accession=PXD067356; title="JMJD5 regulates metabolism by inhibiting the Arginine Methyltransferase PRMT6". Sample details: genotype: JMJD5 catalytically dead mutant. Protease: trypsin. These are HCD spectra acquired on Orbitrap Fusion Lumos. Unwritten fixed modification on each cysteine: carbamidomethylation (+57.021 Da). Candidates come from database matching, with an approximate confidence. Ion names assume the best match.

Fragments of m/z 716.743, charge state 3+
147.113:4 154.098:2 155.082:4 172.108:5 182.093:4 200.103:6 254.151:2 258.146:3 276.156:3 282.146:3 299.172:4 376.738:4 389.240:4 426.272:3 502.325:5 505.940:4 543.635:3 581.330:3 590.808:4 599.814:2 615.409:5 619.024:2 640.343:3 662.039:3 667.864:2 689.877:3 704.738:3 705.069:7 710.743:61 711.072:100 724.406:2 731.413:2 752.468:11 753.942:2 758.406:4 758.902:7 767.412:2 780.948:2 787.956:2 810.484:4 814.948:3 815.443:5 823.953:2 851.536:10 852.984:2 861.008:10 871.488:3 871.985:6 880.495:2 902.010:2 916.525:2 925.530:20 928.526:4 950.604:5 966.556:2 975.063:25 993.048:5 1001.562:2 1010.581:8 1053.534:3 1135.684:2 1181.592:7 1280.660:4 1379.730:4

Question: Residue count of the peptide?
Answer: 19 amino acid residues.

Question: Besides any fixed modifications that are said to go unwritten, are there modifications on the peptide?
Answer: None.

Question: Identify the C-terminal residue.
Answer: Lysine (K).

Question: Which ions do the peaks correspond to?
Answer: 147.11 = y1+ | 172.11 = a2+ | 182.09 = b2-H2O+ | 200.10 = b2+ | 258.15 = y2-H2O+ | 276.16 = y2+ | 282.15 = b3-NH3+ | 299.17 = b3+ | 376.74 = y6++ | 389.24 = y3+ | 426.27 = y7++ | 502.33 = y4+ | 590.81 = b11-H2O++ | 599.81 = b11++ | 615.41 = y5+ | 640.34 = b12-H2O++ | 689.88 = b13-H2O++ | 710.74 = precursor-H2O+++ | 711.07 = precursor-NH3+++ | 752.47 = y6+ | 753.94 = y13++ | 758.41 = b14-H2O++ | 758.90 = b14-NH3++ | 767.41 = b14++ | 810.48 = y14++ | 814.95 = b15-H2O++ | 815.44 = b15-NH3++ | 823.95 = b15++ | 851.54 = y7+ | 861.01 = y15++ | 871.49 = b16-H2O++ | 871.99 = b16-NH3++ | 880.50 = b16++ | 916.53 = y16-H2O++ | 925.53 = y16++ | 928.53 = b17-NH3++ | 950.60 = y8+ | 966.56 = y17-NH3++ | 975.06 = y17++ | 993.05 = b18-NH3++ | 1001.56 = b18++ | 1010.58 = y18++ | 1053.53 = b10-NH3+ | 1135.68 = y10+ | 1181.59 = b11-NH3+ | 1280.66 = b12-NH3+ | 1379.73 = b13-NH3+

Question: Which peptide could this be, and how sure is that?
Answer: QAVETLRNTGQVVHLLLEK, 99%

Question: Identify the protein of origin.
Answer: Tyrosine-protein phosphatase non-receptor type 13 (PTPN13, Q12923, Homo sapiens), residues 1433 to 1451 (other genes whose proteins hold it: 1).

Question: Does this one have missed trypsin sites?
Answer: The enzyme failed to cut after R7, giving a count of 1.